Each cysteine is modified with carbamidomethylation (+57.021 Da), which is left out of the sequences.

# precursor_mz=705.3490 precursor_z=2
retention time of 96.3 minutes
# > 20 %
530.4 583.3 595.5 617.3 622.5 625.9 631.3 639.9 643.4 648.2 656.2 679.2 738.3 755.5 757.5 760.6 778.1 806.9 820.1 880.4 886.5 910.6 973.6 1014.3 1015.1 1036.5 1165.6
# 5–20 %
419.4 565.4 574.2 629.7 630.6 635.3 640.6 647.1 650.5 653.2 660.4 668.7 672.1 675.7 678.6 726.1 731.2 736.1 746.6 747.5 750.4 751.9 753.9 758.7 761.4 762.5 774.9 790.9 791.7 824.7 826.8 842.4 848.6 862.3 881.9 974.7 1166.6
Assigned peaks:
y4: 530.4
y5 +I: 643.4
y7 +GG: 757.5
y8 +E: 886.5
y9 +S: 973.6
b6: 653.2
b9 +GGI: 880.4
b10 +R: 1036.5
b11 +E: 1165.6
b11++: 583.3
b12++ +L: 639.9
b6-H2O: 635.3
b9-H2O: 862.3
y7 isotope: 758.7
y9 isotope: 974.7
b11 isotope: 1166.6
Candidate peptides:
* DSSFSEGGIRELL | 0.99
Error: +0.0 ppm | Explained intensity: 35% | From protein: Glycylpeptide N-tetradecanoyltransferase (nmt1, O43010) | Residues the ladder does not order: D1-F4

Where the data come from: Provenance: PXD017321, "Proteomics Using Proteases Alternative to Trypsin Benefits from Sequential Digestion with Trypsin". The biological material was derived from Schizosaccharomyces pombe OY26. Sample conditions: strain: oy26; material: whole cell lysate; extract: in-gel digest with AspN. The proteins underwent Asp-N digestion. Fragmentation: CID; instrument: LTQ Orbitrap Elite. Expect fragment mass errors of up to 0.5 m/z.